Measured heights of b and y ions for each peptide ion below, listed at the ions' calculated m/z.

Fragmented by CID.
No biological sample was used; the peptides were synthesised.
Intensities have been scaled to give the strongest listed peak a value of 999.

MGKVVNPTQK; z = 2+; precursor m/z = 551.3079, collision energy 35
189.07 | 20 b2
258.15 | 30 b5++
275.17 | 40 y2
317.16 | 170 b3
376.22 | 60 y3
393.23 | 10 y7++
414.23 | 50 b8++
416.23 | 619 b4
457.28 | 500 y8++
473.27 | 330 y4
478.26 | 40 b9++
485.79 | 350 y9++
515.30 | 410 b5
587.31 | 430 y5
629.34 | 160 b6
686.38 | 999 y6
726.40 | 10 b7
785.45 | 599 y7
827.44 | 70 b8
913.55 | 20 y8
955.50 | 130 b9
970.57 | 70 y9

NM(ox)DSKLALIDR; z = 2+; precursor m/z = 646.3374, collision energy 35
262.09 | 222 b2
290.15 | 166 y2
377.11 | 166 b3
403.23 | 333 y3
458.28 | 166 y8++
464.14 | 278 b4
515.80 | 166 y9++
516.31 | 611 y4
587.35 | 777 y5
589.32 | 389 y10++
592.24 | 111 b5
700.44 | 999 y6
705.32 | 166 b6
776.36 | 166 b7
828.53 | 278 y7
889.44 | 166 b8
915.56 | 666 y8
1002.53 | 166 b9
1030.59 | 666 y9
1117.56 | 333 b10

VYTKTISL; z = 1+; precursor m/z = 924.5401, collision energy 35
364.19 | 60 b3
492.28 | 110 b4
561.36 | 90 y5
593.33 | 320 b5
662.41 | 280 y6
706.41 | 999 b6
793.45 | 490 b7
825.47 | 30 y7

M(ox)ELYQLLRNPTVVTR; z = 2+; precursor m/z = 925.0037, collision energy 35
375.24 | 40 y3
390.17 | 30 b3
474.30 | 20 y4
553.23 | 10 b4
575.35 | 10 y5
584.86 | 30 y10++
648.89 | 40 y11++
672.40 | 200 y6
681.29 | 20 b5
688.36 | 20 b11++
730.42 | 50 y12++
737.89 | 20 b12++
786.45 | 999 y7
787.42 | 609 b13++
794.38 | 20 b6
837.95 | 10 b14++
851.49 | 100 y14++
907.46 | 60 b7
942.55 | 20 y8
1055.63 | 10 y9
1063.56 | 50 b8
1177.60 | 60 b9
1375.70 | 10 b11
1474.77 | 40 b12
1573.84 | 30 b13
1674.89 | 50 b14

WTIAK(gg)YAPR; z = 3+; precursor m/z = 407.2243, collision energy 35
136.59 | 60 y2++
172.11 | 30 y3++
175.12 | 40 y1
253.64 | 140 y4++
272.17 | 999 y2
288.13 | 190 b2
343.21 | 739 y3
357.70 | 490 b5++
374.71 | 480 y5++
401.22 | 30 b3
410.23 | 10 y6++
439.23 | 160 b6++
466.77 | 500 y7++
472.26 | 260 b4
474.75 | 490 b7++
506.27 | 979 y4
517.29 | 140 y8++
523.28 | 20 b8++
714.39 | 50 b5
877.46 | 10 b6

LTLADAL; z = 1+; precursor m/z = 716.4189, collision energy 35
328.22 | 20 b3
389.20 | 70 y4
399.26 | 160 b4
502.29 | 210 y5
514.29 | 470 b5
585.32 | 999 b6
603.33 | 50 y6

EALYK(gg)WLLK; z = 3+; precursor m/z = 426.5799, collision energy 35
130.60 | 50 y2++
147.11 | 120 y1
187.14 | 70 y3++
201.09 | 10 b2
260.20 | 639 y2
280.18 | 220 y4++
314.17 | 10 b3
360.19 | 50 b5++
373.28 | 599 y3
401.25 | 999 y5++
477.23 | 40 b4
482.78 | 500 y6++
509.77 | 20 b7++
539.33 | 110 y7++
559.36 | 959 y4
566.31 | 20 b8++
574.84 | 40 y8++

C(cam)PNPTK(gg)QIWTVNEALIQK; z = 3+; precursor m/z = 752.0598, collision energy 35
251.17 | 20 y4++
258.09 | 200 b2
275.17 | 90 y2
286.69 | 10 y5++
351.21 | 20 y6++
372.13 | 270 b3
388.26 | 240 y3
408.23 | 20 y7++
469.19 | 50 b4
470.72 | 90 b7++
501.34 | 390 y4
508.29 | 70 y9++
527.26 | 240 b8++
570.23 | 250 b5
572.38 | 400 y5
601.33 | 320 y10++
620.30 | 440 b9++
657.87 | 160 y11++
670.82 | 320 b10++
701.42 | 360 y6
720.36 | 519 b11++
721.90 | 120 y12++
777.38 | 100 b12++
812.37 | 140 b6
815.46 | 999 y7
841.90 | 180 b13++
842.97 | 140 y13++
877.42 | 200 b14++
893.50 | 80 y14++
914.53 | 679 y8
933.96 | 290 b15++
940.43 | 210 b7
942.02 | 180 y15++
990.50 | 280 b16++
999.04 | 170 y16++
1015.58 | 949 y9
1047.57 | 70 y17++
1053.51 | 240 b8
1054.53 | 320 b17++
1201.66 | 629 y10
1239.59 | 60 b9
1314.74 | 40 y11
1340.64 | 20 b10
1439.71 | 10 b11

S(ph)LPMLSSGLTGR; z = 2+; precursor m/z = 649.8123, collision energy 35
232.14 | 20 y2
281.09 | 10 b2
333.19 | 80 y3
446.27 | 30 y4
461.24 | 70 y9++
503.29 | 80 y5
509.18 | 10 b4
509.77 | 999 y10++
566.31 | 20 y11++
590.33 | 110 y6
622.27 | 120 b5
677.36 | 220 y7
709.30 | 20 b6
790.44 | 60 y8
921.48 | 40 y9
1018.53 | 100 y10

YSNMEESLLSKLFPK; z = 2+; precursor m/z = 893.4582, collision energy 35
365.15 | 105 b3
391.23 | 221 y3
416.77 | 32 y7++
473.31 | 11 y8++
496.19 | 42 b4
504.32 | 137 y4
516.83 | 11 y9++
581.35 | 32 y10++
625.23 | 95 b5
632.41 | 168 y5
641.80 | 42 b11++
645.87 | 63 y11++
698.34 | 42 b12++
711.39 | 147 y12++
719.45 | 589 y6
754.27 | 84 b6
768.41 | 421 y13++
771.88 | 53 b13++
811.93 | 252 y14++
820.41 | 84 b14++
832.53 | 484 y7
841.30 | 84 b7
945.61 | 200 y8
954.39 | 74 b8
1032.65 | 610 y9
1067.47 | 147 b9
1154.50 | 84 b10
1161.69 | 526 y10
1282.60 | 95 b11
1290.73 | 379 y11
1395.68 | 368 b12
1421.77 | 116 y12
1535.81 | 42 y13
1542.75 | 999 b13
1639.80 | 21 b14